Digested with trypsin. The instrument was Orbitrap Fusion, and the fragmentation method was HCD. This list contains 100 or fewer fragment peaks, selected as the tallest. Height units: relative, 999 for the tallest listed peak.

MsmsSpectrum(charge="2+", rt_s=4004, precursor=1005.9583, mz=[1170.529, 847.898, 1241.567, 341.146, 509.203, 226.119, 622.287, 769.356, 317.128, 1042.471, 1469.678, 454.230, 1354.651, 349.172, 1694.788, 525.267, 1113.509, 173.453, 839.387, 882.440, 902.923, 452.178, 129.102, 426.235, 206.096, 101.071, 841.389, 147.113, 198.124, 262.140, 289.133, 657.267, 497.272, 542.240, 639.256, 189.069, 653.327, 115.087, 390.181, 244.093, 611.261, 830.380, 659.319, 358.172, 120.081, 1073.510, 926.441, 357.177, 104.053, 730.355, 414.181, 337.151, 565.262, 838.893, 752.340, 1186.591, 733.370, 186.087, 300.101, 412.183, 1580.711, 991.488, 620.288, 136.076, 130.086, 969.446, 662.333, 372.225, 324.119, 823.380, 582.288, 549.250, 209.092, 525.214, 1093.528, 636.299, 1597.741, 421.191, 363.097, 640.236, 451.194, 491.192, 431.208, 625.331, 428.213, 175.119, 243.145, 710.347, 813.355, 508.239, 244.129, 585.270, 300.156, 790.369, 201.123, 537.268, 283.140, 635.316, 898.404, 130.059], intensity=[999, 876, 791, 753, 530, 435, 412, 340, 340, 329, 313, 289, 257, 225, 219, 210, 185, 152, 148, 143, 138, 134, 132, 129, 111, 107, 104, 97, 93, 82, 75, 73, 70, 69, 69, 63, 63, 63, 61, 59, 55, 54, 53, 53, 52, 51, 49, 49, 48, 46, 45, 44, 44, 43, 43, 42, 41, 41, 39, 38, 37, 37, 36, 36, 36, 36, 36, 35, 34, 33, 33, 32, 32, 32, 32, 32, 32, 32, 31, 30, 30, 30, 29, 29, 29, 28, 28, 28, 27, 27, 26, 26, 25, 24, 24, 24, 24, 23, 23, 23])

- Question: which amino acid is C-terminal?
  Lysine [K].

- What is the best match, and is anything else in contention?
  MGQPQDLAGAC[+57.0215]LFLC[+57.0215]SDK
Reliability: 99%
Other possibilities: none close

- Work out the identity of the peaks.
  147.113 = y1, 262.140 = y2, 349.172 = y3, 509.203 = y4, 622.287 = y5, 769.356 = y6, 882.440 = y7, 1042.471 = y8, 1113.509 = y9, 1170.529 = y10, 1241.567 = y11, 1354.651 = y12, 1469.678 = y13, 1597.741 = y14, 1694.788 = y15, 847.898 = y15 2+, 189.069 = b2, 317.128 = b3, 414.181 = b4, 542.240 = b5, 657.267 = b6, 841.389 = b8, 898.404 = b9, 969.446 = b10, 129.102 = y1-H2O, 130.086 = y1-NH3, 244.129 = y2-H2O, 491.192 = y4-H2O, 1580.711 = y14-NH3, 790.369 = y14-H2O 2+, 838.893 = y15-H2O 2+, 839.387 = y15-NH3 2+, 902.923 = y16-H2O 2+, 300.101 = b3-NH3, 525.214 = b5-NH3, 639.256 = b6-H2O, 640.236 = b6-NH3, 752.340 = b7-H2O, 823.380 = b8-H2O, 289.133 = a3, 186.087 = internal GQ, 198.124 = internal QP-CO, 226.119 = internal QP, 244.093 = internal QD, 283.140 = internal GQP, 300.156 = internal DLA, 341.146 = internal PQD, 357.177 = internal QDL, 363.097 = internal C[+57.0215]SD, 421.191 = internal C[+57.0215]LF, 428.213 = internal QDLA, 454.230 = internal PQDL, 525.267 = internal PQDLA, 582.288 = internal PQDLAG, 101.071 = Q immonium, 104.053 = M immonium, 120.081 = F immonium

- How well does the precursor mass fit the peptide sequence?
  With a calculated m/z of 1005.9577, the error comes to +0.6 ppm.

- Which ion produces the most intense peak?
  That's y10 at m/z 1170.529, in other words the last 10 residues (GACLFLCSDK), charge 1+.